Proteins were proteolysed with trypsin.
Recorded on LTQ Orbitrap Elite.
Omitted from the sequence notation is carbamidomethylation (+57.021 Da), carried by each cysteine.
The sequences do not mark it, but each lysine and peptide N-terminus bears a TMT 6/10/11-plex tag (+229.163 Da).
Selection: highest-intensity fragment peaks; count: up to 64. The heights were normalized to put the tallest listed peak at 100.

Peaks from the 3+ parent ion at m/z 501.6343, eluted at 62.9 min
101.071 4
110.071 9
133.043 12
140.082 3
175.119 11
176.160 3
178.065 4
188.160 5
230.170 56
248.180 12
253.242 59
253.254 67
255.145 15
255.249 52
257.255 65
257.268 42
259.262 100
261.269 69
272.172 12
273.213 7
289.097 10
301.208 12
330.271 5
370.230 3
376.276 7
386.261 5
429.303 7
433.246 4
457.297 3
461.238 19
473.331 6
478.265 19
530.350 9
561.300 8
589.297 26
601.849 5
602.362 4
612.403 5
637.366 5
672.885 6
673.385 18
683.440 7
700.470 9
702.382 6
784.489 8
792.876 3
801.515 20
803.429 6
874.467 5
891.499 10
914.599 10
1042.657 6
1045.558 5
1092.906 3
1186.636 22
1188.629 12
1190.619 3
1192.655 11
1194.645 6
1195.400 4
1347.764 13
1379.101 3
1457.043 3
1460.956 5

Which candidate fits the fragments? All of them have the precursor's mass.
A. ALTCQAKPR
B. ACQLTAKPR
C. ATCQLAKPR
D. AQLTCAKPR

Chosen: B (ACQLTAKPR). b and y ion matches: 7 for A, 13 for B, 7 for C and 7 for D.

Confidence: very high
Ion assignments: 230.170 -> whole tag, 589.297 -> b3, 801.515 -> y5, 461.238 -> b2, 255.145 -> y2-17, 301.208 -> b1, 133.043 -> Imm-C(cam), 272.172 -> y2, 175.119 -> y1, 914.599 -> y6, 530.350 -> TAK internal, 700.470 -> y4, 561.300 -> a3, 784.489 -> y5-17, 683.440 -> y4-17, 273.213 -> a1, 702.382 -> b4, 1042.657 -> y7, 803.429 -> b5, 601.849 -> y8(2+), 874.467 -> b6, 612.403 -> y3-17, 433.246 -> a2, 101.071 -> Imm-Q